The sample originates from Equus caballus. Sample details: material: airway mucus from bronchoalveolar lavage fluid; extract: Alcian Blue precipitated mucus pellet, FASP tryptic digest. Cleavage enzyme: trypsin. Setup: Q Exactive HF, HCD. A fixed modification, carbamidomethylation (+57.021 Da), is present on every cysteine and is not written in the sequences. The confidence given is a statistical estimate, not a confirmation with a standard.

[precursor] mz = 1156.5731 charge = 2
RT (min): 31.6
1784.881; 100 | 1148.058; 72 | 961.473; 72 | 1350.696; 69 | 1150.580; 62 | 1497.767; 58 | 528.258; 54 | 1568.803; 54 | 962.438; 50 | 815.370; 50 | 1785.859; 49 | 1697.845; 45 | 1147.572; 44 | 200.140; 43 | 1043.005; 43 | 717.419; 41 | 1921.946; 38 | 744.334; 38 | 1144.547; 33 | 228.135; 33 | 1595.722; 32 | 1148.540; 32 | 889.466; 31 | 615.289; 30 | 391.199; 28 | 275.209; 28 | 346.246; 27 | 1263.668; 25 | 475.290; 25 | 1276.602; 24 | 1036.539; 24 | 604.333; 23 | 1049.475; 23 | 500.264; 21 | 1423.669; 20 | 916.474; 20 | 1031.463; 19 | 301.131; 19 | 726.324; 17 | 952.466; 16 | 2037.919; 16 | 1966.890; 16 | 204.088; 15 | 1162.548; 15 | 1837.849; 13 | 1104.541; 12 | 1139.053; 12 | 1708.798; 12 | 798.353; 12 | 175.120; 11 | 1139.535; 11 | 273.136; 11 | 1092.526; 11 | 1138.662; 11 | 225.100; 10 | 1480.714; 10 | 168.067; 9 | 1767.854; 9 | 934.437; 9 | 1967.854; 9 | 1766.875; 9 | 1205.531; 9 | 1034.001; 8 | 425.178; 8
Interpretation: NLYHSEAFSINFGDIEEAKK
Chance of being right: 0.99
Other possibilities: -
Modifications: none
Formula: C104H154N26O34
Calculated mass: 2311.1121 Da
Mass error: +8.5 ppm
Backbone bonds with an ion: 16 of 19
Precursor neutral mass: 2311.132 Da
Fragment matches: 200.140 a2 | 225.100 int. HS | 228.135 b2 | 273.136 int. YH-CO | 275.209 y2 | 301.131 int. YH | 346.246 y3 | 391.199 b3 | 425.178 int. HSEA | 475.290 y4 | 500.264 a4 | 528.258 b4 | 604.333 y5 | 615.289 b5 | 717.419 y6 | 726.324 b6-H2O | 744.334 b6 | 815.370 b7 | 889.466 y8 | 952.466 y17-H2O²⁺ | 961.473 y17²⁺ | 962.438 b8 | 1031.463 b9-H2O | 1034.001 y18-H2O²⁺ | 1036.539 y9 | 1043.005 y18²⁺ | 1049.475 b9 | 1144.547 b10-H2O | 1147.572 parent-H2O²⁺ | 1148.058 parent-NH3²⁺ | 1150.580 y10 | 1162.548 b10 | 1263.668 y11 | 1276.602 b11 | 1350.696 y12 | 1423.669 b12 | 1497.767 y13 | 1568.803 y14 | 1595.722 b14 | 1697.845 y15 | 1708.798 b15 | 1766.875 y16-H2O | 1767.854 y16-NH3 | 1784.881 y16 | 1837.849 b16 | 1921.946 y17 | 1966.890 b17 | 2037.919 b18